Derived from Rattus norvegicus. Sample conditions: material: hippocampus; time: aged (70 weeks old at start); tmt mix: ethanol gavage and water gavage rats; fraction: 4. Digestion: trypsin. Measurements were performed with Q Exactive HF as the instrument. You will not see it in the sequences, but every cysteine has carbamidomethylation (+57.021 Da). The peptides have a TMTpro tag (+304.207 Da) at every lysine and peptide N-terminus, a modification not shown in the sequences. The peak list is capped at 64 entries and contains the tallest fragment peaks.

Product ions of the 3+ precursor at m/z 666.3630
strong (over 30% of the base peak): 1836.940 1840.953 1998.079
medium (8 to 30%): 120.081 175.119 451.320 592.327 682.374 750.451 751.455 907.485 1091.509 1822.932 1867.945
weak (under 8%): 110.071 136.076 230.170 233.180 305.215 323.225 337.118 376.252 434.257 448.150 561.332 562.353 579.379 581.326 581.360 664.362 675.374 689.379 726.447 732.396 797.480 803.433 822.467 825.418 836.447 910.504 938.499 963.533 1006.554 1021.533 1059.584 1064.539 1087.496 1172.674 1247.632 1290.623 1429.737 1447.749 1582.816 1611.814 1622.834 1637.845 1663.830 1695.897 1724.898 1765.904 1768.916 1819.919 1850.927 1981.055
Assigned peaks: -
What it could be: unidentified
Measured neutral mass: 1996.067 Da